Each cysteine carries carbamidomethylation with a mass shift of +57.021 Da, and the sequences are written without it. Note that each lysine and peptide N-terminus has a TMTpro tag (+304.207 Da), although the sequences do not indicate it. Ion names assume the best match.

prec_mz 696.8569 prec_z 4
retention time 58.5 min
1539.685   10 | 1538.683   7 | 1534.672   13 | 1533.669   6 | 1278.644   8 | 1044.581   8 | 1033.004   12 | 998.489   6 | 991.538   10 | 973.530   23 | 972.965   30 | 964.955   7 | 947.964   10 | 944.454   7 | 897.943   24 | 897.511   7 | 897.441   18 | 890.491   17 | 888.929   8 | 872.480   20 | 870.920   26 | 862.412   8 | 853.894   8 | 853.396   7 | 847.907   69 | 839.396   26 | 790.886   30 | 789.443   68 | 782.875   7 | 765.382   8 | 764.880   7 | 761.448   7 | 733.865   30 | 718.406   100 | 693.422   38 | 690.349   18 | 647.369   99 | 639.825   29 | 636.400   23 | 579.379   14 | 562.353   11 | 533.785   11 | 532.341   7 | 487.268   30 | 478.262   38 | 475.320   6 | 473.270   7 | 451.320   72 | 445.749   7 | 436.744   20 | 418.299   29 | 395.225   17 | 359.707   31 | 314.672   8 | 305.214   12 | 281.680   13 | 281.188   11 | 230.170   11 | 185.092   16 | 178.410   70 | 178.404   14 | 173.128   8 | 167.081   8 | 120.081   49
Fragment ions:
* 451.320 = y1 +K
* 579.379 = y2 +Q
* 636.400 = y3 +G
* 693.422 = y4 +G
* 897.511 = y6 +GF
* 1044.581 = y7 +F
* 1278.644 = y9 +PD(+21.98)
* 639.825 = y9++
* 690.349 = y10++ +T
* 733.865 = y11++ +S
* 790.886 = y12++ +N
* 847.907 = y13++ +N
* 897.441 = y14++ +V
* 947.964 = y15++ +T
* 998.489 = y16++ +T
* 418.299 = b1 +I
* 475.320 = b2 +G
* 532.341 = b3 +G
* 647.369 = b4 +D
* 718.406 = b5 +A
* 789.443 = b6 +A
* 890.491 = b7 +T
* 991.538 = b8 +T
* 562.353 = y2-NH3
* 281.680 = y2-NH3++
* 839.396 = y13-NH3++
* 888.929 = y14-NH3++
* 872.480 = b7-H2O
* 973.530 = b8-H2O
* 761.448 = a6
* 120.081 = immonium F
* 305.214 = whole tag
* 897.943 = y14++ iso1
Candidate: IGGDAATTVNNSTPDFGFGGQK with a sodium ion in place of a proton (+21.982 Da) (unlocalised)
Confidence: 90%
Protein match: Far upstream element-binding protein 2 (KHSRP, Q92945); Organism: Homo sapiens

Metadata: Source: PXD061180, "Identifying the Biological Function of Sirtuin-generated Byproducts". Organism of origin: Homo sapiens. Sample conditions: strain: HCT116; material: cell lysate; extract: soluble fraction after 48-58 °C heat gradient; multiplexed treatments: water control, O-acetyl-ADP-ribose, ADP-ribose, nicotinamide, NAD, AMP (1 mM each). Digestion enzyme: trypsin. The measurements used Orbitrap Fusion Lumos as the mass spectrometer and HCD for fragmentation.